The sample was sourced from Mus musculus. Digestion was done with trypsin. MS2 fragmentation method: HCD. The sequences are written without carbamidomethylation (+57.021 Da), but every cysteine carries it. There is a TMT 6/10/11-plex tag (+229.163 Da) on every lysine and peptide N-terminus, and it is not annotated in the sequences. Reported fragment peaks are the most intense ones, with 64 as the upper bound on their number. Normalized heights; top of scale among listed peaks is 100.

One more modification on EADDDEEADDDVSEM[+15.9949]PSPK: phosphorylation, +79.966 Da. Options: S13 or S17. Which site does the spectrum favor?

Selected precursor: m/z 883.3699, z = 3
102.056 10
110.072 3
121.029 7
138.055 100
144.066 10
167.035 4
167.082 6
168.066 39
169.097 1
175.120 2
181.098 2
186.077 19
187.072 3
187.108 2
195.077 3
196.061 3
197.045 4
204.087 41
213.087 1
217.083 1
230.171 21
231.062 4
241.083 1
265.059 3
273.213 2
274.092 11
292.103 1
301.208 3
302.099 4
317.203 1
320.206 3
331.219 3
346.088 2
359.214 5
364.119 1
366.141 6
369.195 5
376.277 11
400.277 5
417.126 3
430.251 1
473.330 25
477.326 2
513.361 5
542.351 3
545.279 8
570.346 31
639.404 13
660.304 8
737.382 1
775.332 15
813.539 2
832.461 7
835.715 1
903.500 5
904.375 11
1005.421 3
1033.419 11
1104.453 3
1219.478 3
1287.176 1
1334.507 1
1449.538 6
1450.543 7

Position of the modification: S17. Written out: EADDDEEADDDVSEM[+15.9949]PS[+79.9663]PK. Looking at y4++ at 369.195 and y4 at 737.382, the match is with S17, not with S13.

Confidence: 99%
Explained peaks:
m/z 376.277: y1
m/z 473.330: y2
m/z 737.382: y4
m/z 369.195: y4++
m/z 359.214: b1
m/z 430.251: b2
m/z 545.279: b3
m/z 660.304: b4
m/z 775.332: b5
m/z 904.375: b6
m/z 1033.419: b7
m/z 1104.453: b8
m/z 1219.478: b9
m/z 1334.507: b10
m/z 1449.538: b11
m/z 542.351: y3-H3PO4
m/z 639.404: y4-H3PO4
m/z 320.206: y4-H3PO4++
m/z 331.219: a1
m/z 1005.421: a7
m/z 302.099: int. ADD
m/z 346.088: int. DDD
m/z 364.119: int. SEM[+15.9949]
m/z 417.126: int. ADDD
m/z 102.056: Imm-E
m/z 230.171: tag ion
m/z 1450.543: b11 iso1